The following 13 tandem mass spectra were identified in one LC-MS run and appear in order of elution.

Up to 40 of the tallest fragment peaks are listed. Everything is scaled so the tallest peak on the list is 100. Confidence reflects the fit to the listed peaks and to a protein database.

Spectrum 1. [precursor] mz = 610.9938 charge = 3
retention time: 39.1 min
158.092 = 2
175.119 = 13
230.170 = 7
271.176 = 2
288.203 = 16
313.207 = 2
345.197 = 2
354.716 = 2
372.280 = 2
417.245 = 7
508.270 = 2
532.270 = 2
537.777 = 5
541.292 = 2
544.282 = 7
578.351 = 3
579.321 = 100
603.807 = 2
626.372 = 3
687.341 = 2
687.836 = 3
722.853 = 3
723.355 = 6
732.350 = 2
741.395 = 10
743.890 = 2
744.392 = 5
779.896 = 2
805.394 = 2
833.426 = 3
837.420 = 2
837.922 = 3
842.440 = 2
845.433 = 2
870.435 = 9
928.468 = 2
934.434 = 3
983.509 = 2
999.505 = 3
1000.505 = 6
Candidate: [+229.1629]-DGRPTELGGC[+57.0215]TAIVR [highly likely, 85%]
Peak assignments: y1-NH3 at 158.09, y1 at 175.12, cleaved tag at 230.17, y5-H2O 2+ at 271.18, b1 at 345.20, b3-NH3 at 541.29, b11 2+ at 687.34, b11 2+ M+1 at 687.84, b12 2+ at 722.85, y14 2+ at 743.89, y8 at 833.43
Another precursor seems to contribute: [+229.1629]-M[+15.9949]LAEDELR, 2+, precursor 611.32. Ions: y2 at 288.20, y3 at 417.25, y4 at 532.27, y6 at 732.35, b5 at 805.39, y7 at 845.43, b6 at 934.43

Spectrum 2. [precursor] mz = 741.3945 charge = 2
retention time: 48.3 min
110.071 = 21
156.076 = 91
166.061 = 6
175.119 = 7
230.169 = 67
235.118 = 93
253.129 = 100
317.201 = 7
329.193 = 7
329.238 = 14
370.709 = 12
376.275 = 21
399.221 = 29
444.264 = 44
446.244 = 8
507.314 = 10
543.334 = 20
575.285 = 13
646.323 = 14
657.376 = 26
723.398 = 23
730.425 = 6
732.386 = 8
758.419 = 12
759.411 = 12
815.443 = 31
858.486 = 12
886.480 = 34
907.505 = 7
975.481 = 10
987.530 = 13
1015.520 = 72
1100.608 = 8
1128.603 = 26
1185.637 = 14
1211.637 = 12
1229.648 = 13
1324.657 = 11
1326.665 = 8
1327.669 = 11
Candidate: [+229.1629]-SEEALSEMK[+229.1629] [highly likely, 90%]
Peak assignments: cleaved tag at 230.17, b1 at 317.20, y1 at 376.28, b2 at 446.24, y2 at 507.31, b3 at 575.29, b4 at 646.32, p-H2O 2+ at 732.39, b5 at 759.41, y6 at 907.51, b7 at 975.48

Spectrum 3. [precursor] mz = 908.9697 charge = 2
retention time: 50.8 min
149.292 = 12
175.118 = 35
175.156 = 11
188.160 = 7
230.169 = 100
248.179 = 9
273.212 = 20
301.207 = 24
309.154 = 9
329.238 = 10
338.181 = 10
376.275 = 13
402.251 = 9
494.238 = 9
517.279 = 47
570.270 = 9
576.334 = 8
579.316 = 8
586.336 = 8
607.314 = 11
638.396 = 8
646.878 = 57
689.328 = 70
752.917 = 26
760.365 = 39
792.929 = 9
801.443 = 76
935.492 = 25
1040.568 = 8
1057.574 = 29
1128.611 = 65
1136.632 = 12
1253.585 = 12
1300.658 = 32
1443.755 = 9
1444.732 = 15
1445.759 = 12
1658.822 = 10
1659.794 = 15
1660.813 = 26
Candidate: [+229.1629]-ATDGDAPPNANILYR [almost certain, 99%]
Peak assignments: y1 at 175.12, cleaved tag at 230.17, a1 at 273.21, b1 at 301.21, int. PPN at 309.15, y2 at 338.18, b2 at 402.25, b3 at 517.28, int. PPNANI at 607.31, b5 at 689.33, b6 at 760.37, y9 at 1057.57, y10 at 1128.61, b11 at 1253.59, y12 at 1300.66

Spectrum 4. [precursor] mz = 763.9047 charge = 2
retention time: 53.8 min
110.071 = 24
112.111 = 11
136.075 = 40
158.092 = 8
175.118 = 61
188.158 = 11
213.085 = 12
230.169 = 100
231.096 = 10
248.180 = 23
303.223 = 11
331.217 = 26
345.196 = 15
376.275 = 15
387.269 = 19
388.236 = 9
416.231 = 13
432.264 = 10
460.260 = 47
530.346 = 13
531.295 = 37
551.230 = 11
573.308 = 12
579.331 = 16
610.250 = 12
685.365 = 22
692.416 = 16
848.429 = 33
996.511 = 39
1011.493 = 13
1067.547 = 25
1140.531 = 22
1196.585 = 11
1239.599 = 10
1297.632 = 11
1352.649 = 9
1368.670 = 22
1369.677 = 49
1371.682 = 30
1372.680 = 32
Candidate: [+229.1629]-TEAPGYYEVIR [almost certain, 99%]
Peak assignments: imm Y at 136.08, y1-NH3 at 158.09, y1 at 175.12, cleaved tag at 230.17, a1 at 303.22, b1 at 331.22, y3 at 387.27, a2 at 432.26, b2 at 460.26, b3 at 531.30, int. PGYYE at 610.25, b5 at 685.37, b6 at 848.43, y8 at 996.51, b7 at 1011.49, y9 at 1067.55, b8 at 1140.53, y10 at 1196.59, b9 at 1239.60

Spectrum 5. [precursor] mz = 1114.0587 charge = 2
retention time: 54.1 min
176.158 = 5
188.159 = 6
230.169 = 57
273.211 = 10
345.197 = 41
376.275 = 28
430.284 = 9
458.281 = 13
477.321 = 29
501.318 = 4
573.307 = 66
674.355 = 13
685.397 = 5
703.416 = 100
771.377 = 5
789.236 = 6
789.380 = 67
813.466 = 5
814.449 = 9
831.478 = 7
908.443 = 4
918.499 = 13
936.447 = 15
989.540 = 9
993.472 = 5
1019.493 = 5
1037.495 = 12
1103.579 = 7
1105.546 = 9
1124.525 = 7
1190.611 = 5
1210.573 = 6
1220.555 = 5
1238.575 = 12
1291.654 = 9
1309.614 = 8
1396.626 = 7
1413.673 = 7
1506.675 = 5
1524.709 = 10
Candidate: [+229.1629]-DLDTDFTSNASQPETK[+229.1629] [almost certain, 99%]
Peak assignments: cleaved tag at 230.17, b1 at 345.20, y1 at 376.28, a2 at 430.28, b2 at 458.28, y2 at 477.32, b3 at 573.31, b4 at 674.36, y4-H2O at 685.40, y4 at 703.42, b5-H2O at 771.38, b5 at 789.38, y5-H2O at 813.47, y5-NH3 at 814.45, y5 at 831.48, y6 at 918.50, b6 at 936.45, y7 at 989.54, b7-H2O at 1019.49, b7 at 1037.50, y8 at 1103.58, p-NH3 2+ at 1105.55, b8 at 1124.53, y9 at 1190.61, a9 at 1210.57, b9-H2O at 1220.56, b9 at 1238.58, y10 at 1291.65, b10 at 1309.61, b11 at 1396.63, b12-H2O at 1506.68, b12 at 1524.71

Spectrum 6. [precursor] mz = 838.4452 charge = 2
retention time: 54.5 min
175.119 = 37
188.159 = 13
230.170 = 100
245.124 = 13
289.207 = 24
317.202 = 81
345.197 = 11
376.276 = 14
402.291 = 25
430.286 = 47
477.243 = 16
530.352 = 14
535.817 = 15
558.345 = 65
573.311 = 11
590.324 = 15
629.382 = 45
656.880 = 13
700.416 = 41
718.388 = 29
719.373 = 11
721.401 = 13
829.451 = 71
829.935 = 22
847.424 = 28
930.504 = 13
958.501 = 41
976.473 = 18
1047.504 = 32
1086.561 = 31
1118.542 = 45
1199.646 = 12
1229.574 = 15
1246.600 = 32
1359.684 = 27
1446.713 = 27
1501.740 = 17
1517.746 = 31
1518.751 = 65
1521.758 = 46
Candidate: [+229.1629]-SLQAAEEQLSQSR [almost certain, 99%]
Peak assignments: y1 at 175.12, cleaved tag at 230.17, y2-NH3 at 245.12, a1 at 289.21, b1 at 317.20, a2 at 402.29, b2 at 430.29, y4 at 477.24, a3 at 530.35, b3 at 558.35, y5 at 590.32, b4 at 629.38, b5 at 700.42, y6 at 718.39, p-NH3 2+ at 829.94, y7 at 847.42, a7 at 930.50, b7 at 958.50, y8 at 976.47, y9 at 1047.50, b8 at 1086.56, y10 at 1118.54, b9 at 1199.65, y11-NH3 at 1229.57, y11 at 1246.60, y12 at 1359.68

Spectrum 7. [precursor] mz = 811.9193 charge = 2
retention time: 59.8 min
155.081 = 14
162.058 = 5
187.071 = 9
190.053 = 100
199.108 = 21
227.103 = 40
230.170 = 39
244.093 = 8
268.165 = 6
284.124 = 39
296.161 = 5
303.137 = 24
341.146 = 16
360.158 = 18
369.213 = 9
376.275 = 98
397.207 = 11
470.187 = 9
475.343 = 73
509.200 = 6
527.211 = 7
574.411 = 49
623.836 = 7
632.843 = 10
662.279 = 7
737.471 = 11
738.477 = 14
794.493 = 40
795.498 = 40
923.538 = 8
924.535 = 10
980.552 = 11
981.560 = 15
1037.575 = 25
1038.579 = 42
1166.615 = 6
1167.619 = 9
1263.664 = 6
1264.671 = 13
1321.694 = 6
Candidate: [+42.0106]-M[+15.9949]LGPEGGEGYVVK[+229.1629] [almost certain, 99%]
Peak assignments: int. GP at 155.08, a1 at 162.06, int. EG at 187.07, b1 at 190.05, int. PE-CO at 199.11, int. PE at 227.10, cleaved tag at 230.17, int. EGG at 244.09, int. LGP at 268.17, int. GPE at 284.12, b3-CH4SO at 296.16, b2 at 303.14, int. GPEG at 341.15, b3 at 360.16, y1 at 376.28, int. LGPE at 397.21, int. PEGGE at 470.19, y2 at 475.34, int. PEGGEG at 527.21, y3 at 574.41, y4 at 737.47, y5 at 794.49, y5 M+1 at 795.50, y6 at 923.54, y7 at 980.55, y8 at 1037.58, y9 at 1166.62, y10 at 1263.66

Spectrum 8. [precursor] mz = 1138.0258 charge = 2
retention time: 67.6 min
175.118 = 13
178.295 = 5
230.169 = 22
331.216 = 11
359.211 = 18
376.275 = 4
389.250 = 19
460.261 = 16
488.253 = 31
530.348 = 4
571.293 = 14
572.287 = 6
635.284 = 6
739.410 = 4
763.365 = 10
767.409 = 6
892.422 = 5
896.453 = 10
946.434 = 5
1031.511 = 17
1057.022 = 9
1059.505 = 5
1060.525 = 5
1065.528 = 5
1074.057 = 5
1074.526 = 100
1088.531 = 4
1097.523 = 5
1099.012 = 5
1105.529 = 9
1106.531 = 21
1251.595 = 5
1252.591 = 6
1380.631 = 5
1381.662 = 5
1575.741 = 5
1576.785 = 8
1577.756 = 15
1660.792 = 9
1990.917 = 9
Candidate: [+229.1629]-EEM[+15.9949]PVEYM[+15.9949]LEMQDITR [highly likely, 90%]
Peak assignments: y1 at 175.12, cleaved tag at 230.17, a1 at 331.22, b1 at 359.21, y3 at 389.25, a2 at 460.26, b2 at 488.25, b3-CH4SO at 571.29, b3 at 635.28, y6 at 763.37, b5-CH4SO at 767.41, y7 at 892.42, b6-CH4SO at 896.45, y9-CH4SO at 1088.53, y10-CH4SO at 1251.60, y10-CH4SO M+1 at 1252.59, y11-CH4SO at 1380.63

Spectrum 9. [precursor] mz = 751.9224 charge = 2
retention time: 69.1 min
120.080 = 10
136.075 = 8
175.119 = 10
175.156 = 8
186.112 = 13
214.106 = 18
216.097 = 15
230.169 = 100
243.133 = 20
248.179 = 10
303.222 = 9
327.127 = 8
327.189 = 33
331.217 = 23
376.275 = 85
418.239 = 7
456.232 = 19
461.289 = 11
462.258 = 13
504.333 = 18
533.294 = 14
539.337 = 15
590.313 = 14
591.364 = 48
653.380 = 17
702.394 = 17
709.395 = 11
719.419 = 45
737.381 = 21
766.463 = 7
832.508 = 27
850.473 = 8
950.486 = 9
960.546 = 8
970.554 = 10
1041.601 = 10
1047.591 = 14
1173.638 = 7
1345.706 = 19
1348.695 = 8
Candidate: [+229.1629]-TMAGFINYK[+229.1629] [almost certain, 99%]
Peak assignments: imm F at 120.08, imm Y at 136.08, cleaved tag at 230.17, a1 at 303.22, b1 at 331.22, y1 at 376.28, b2 at 462.26, b3 at 533.29, y2 at 539.34, b4 at 590.31, y3 at 653.38, b5 at 737.38, y4 at 766.46, b6 at 850.47, y6 at 970.55

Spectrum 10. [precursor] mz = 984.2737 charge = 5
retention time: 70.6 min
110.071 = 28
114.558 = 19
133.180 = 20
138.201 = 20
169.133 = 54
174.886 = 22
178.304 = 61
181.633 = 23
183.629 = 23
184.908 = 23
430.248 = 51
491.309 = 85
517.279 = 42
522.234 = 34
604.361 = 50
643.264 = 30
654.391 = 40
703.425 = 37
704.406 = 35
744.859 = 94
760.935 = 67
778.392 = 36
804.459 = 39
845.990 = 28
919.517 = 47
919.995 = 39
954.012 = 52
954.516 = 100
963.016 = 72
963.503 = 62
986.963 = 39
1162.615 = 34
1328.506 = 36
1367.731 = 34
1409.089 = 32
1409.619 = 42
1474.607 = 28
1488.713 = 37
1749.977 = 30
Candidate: [+229.1629]-AEPPK[+229.1629]PEVVDSTESIPVSDEDSDAM[+15.9949]VDDPNDEDFVPFRPR [highly likely, 90%]
Peak assignments: b2 at 430.25, b5 2+ at 491.31, y8 2+ at 517.28, b7 2+ at 604.36, b9 2+ at 703.43, y12 2+ at 744.86, b10 2+ at 760.94, b11 2+ at 804.46, b12-H2O 2+ at 845.99, b13 2+ at 919.52, b14-H2O 2+ at 954.01, b14-NH3 2+ at 954.52, b14 2+ at 963.02, y9 at 1162.62, y12 at 1488.71

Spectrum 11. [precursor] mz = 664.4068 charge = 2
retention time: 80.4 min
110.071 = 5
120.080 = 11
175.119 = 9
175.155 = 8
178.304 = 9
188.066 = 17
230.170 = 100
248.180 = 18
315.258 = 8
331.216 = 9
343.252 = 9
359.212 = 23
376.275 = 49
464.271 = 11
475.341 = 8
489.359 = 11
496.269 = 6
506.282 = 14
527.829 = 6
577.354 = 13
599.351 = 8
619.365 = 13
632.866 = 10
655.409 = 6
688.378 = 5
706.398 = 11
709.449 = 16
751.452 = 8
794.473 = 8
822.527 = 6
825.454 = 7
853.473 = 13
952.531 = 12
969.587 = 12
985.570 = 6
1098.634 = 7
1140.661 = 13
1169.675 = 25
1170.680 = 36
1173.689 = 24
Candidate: [+229.1629]-EFISFVK[+229.1629] [highly likely, 90%]; [+229.1629]-EFLSFVK[+229.1629] [less likely, 10%]
Peak assignments (top candidate): imm F at 120.08, cleaved tag at 230.17, a1 at 331.22, b1 at 359.21, y1 at 376.28, y2 at 475.34, b2 at 506.28, b3 at 619.37, p-H2O 2+ at 655.41, b4-H2O at 688.38, b4 at 706.40, y4 at 709.45, y5 at 822.53, b5 at 853.47, b6 at 952.53, y6 at 969.59

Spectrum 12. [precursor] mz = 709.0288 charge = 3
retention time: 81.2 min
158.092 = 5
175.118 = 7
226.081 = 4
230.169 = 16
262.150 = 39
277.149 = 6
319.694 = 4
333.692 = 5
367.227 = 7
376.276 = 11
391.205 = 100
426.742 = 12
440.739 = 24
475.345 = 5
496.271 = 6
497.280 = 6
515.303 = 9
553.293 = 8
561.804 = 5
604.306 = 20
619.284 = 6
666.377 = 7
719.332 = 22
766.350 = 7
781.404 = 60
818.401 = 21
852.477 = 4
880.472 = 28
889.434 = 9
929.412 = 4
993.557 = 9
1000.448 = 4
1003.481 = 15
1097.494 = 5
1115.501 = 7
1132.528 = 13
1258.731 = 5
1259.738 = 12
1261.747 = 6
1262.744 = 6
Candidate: [+229.1629]-HEGLDVIENAVDNLDSR [almost certain, 99%]
Peak assignments: y1-NH3 at 158.09, y1 at 175.12, cleaved tag at 230.17, y2 at 262.15, b3 2+ at 277.15, b4 2+ at 333.69, b1 at 367.23, b5 2+ at 391.21, b6 2+ at 440.74, b2 at 496.27, b7 2+ at 497.28, b3 at 553.29, b8 2+ at 561.80, y5 at 604.31, b4 at 666.38, y6 at 719.33, b5 at 781.40, y7 at 818.40, a6 at 852.48, b6 at 880.47, y8 at 889.43, b7 at 993.56, y9 at 1003.48, y10-NH3 at 1115.50, y10 at 1132.53

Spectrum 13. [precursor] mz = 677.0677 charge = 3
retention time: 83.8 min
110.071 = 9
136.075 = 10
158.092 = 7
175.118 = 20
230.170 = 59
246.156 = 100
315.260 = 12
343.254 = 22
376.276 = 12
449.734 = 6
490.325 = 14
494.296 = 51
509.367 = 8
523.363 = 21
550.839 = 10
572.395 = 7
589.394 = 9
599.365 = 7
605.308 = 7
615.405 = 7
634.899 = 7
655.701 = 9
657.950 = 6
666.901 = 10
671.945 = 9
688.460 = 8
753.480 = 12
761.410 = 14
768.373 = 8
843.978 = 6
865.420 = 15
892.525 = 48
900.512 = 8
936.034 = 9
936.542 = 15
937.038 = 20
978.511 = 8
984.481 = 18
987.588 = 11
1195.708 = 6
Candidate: [+229.1629]-LFVVK[+229.1629]PSLYYDAR [almost certain, 99%]
Peak assignments: imm Y at 136.08, y1-NH3 at 158.09, y1 at 175.12, cleaved tag at 230.17, y2 at 246.16, a1 at 315.26, b1 at 343.25, b2 at 490.33, b5 2+ at 523.36, b3 at 589.39, b7 2+ at 615.41, b8 2+ at 671.95, b4 at 688.46, b9 2+ at 753.48, y12 2+ at 843.98, b11 2+ at 892.53, y8 at 984.48

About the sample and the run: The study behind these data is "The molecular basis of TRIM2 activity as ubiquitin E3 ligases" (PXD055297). The study covers Homo sapiens and Mus musculus. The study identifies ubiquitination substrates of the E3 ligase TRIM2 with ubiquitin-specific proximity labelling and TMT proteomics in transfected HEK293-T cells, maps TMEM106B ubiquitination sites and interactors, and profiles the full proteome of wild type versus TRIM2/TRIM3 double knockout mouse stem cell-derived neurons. Conditions of this sample: method: TMT isobaric labelling, high pH reversed-phase fractionation, nanoLC-MS/MS DDA; fraction: fraction 7. Peptides were produced with trypsin as the protease. Ion dissociation was performed by HCD.